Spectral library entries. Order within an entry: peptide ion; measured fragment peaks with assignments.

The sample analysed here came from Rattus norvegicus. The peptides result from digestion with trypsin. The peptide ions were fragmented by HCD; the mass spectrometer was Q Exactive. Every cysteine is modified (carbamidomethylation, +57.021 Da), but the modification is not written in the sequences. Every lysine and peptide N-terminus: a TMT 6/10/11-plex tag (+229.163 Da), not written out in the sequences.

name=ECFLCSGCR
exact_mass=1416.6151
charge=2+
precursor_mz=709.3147
m/z	RelativeIntensity	Annotation
112.087	0.057	imm(R-NH3)
120.080	0.071	imm(F)
133.043	0.153	imm(C(cam))
158.091	0.096	y1-NH3
175.119	0.285	y1
178.223	0.140
178.233	0.182
218.057	0.095	internal-GC
230.170	0.585	whole tag
308.105	0.047	internal-CF
318.122	0.090	y2-NH3
331.217	0.140	a1
359.211	0.182	b1
365.123	0.047
376.274	0.082
421.186	0.101	internal-CFL
462.173	0.085	y4-NH3
491.246	0.047	a2
519.243	0.323	b2
622.205	0.086	y5-NH3
638.316	0.255	a3
639.232	0.094	y5
654.803	0.047
663.812	0.141
666.311	0.449	b3
751.395	0.122	a4
779.394	0.371	b4
899.382	0.136	y7
911.431	0.081	a5
939.423	0.188	b5
1059.411	0.313	y8
1083.473	0.047	b7
1172.486	0.085
1188.459	0.137
1245.479	0.114
1260.494	0.109
1261.482	0.156
1262.493	0.467
1263.499	1.000
1263.629	0.041
//
Confidence: 99%

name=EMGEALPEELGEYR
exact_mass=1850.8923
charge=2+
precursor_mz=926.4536
m/z	RelativeIntensity	Annotation
102.939	0.127
136.076	0.166	imm(Y)
158.092	0.120	y1-NH3
175.119	0.411	y1
227.103	0.169	internal-PE
230.170	0.556	whole tag
321.156	0.183	y2-NH3
331.218	0.318	a1
338.182	0.695	y2
356.145	0.298	internal-PEE
359.213	0.680	b1
462.259	0.109	a2
469.229	0.102	internal-LPEE
490.253	0.236	b2
524.246	0.086	y4
547.275	0.177	b3
637.330	0.345	y5
648.322	0.198	a4
676.317	0.645	b4
719.359	0.128	a5
747.354	0.970	b5
766.373	0.218	y6
832.443	0.179	a6
860.438	1.000	b6
917.448	0.129	prec-H2O 2+
975.441	0.095	y8-NH3
992.468	0.613	y8
1086.535	0.104	b8
1105.552	0.165	y9
1176.589	0.312	y10
1215.575	0.163	b9
1305.628	0.084	y11
1362.651	0.295	y12
1493.693	0.396	y13
1514.722	0.082	b12
1622.735	0.108
1679.758	0.088
1693.772	0.154
1694.774	0.343
1696.784	0.404
//
Confidence: 99%

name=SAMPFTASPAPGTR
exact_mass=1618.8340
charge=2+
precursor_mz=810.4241
m/z	RelativeIntensity	Annotation
173.150	0.094
175.119	0.248	y1
230.170	0.506	whole tag
256.129	0.047	internal-ASP
289.207	0.101	a1
317.202	0.369	b1
360.244	0.316	a2
370.208	0.148
388.239	1.000	b2
399.931	0.139
399.962	0.134
399.986	0.073
400.008	0.045
413.214	0.407	y4-NH3
430.240	0.193	y4
491.285	0.287	a3
519.241	0.052
519.279	0.772	b3
574.367	0.106
581.305	0.103	y6-NH3
598.330	0.157	y6
685.362	0.158	y7
756.397	0.093	y8
763.401	0.115	b5
788.415	0.057
795.419	0.087
801.418	0.122	prec-H2O 2+
857.446	0.160	y9
864.449	0.110	b6
935.481	0.102	b7
1004.508	0.168	y10
1022.516	0.145	b8
1101.569	0.911	y11
1190.605	0.100	b10
1232.605	0.153	y12
1303.640	0.194	y13
1390.673	0.220
1461.710	0.212
1462.711	0.403
1464.719	0.355
//
Confidence: 99%

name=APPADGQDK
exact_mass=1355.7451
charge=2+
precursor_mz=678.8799
m/z	RelativeIntensity	Annotation
117.391	0.027
141.102	0.049	internal-PA-CO
169.097	0.050	internal-PA
173.150	0.058
176.160	0.055
186.153	0.027
188.160	0.050
230.170	1.000	whole tag
266.150	0.032	internal-PPA
273.212	0.546	a1
284.124	0.052	internal-PAD
301.207	0.772	b1
376.275	0.506	y1
381.177	0.150	internal-PPAD
398.260	0.083	b2
480.253	0.329	y7 2+
491.302	0.129	y2
528.780	0.934	y8 2+
566.258	0.030	internal-PPADGQ
584.231	0.028	internal-PADGQD
619.361	0.044	y3
676.382	0.491	y4
681.283	0.172
681.377	0.183	b5
699.294	0.048
791.409	0.157	y5
827.389	0.026
862.447	0.137	y6
898.426	0.044
899.424	0.092
901.436	0.059
902.435	0.064
959.498	0.272	y7
981.481	0.080	b8
1038.540	0.069	y8-H2O
1056.551	0.680	y8
1127.591	0.070
1198.623	0.065
1199.626	0.123
1201.635	0.083
//
Confidence: 99%